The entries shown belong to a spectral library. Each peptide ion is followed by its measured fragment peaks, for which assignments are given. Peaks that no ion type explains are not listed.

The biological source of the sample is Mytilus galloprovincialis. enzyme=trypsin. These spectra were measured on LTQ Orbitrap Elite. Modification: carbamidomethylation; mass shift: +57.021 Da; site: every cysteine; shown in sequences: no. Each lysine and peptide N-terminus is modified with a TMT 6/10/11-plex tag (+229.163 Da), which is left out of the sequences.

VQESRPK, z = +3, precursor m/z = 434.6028
• 112.087: 10 "imm R-NH3"
• 230.170: 87 "intact tag"
• 301.244: 13 "a(1)"
• 329.238: 31 "b(1)"
• 358.732: 7 "y(4)(2+)"
• 376.275: 28 "y(1)"
• 457.296: 32 "b(2)"
• 473.328: 100 "y(2)"
• 558.343: 15 "a(3)"
• 586.339: 39 "b(3)"
• 673.365: 8 "b(4)"
Posterior probability: 99%

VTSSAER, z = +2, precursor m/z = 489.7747
• 102.054: 14 "imm E"
• 112.086: 7 "imm R-NH3"
• 158.092: 16 "y(1)-NH3"
• 175.119: 95 "y(1)"
• 230.170: 100 "intact tag"
• 287.134: 9 "y(2)-NH3"
• 301.243: 28 "a(1)"
• 329.238: 26 "b(1)"
• 358.171: 7 "y(3)-NH3"
• 499.307: 10 "b(3)-H2O"
• 517.318: 22 "b(3)"
• 549.262: 13 "y(5)"
• 576.353: 12 "a(4)"
• 586.337: 19 "b(4)-H2O"
• 604.350: 52 "b(4)"
• 647.392: 21 "a(5)"
• 650.311: 44 "y(6)"
• 657.371: 8 "b(5)-H2O"
• 675.388: 28 "b(5)"
Posterior probability: 99%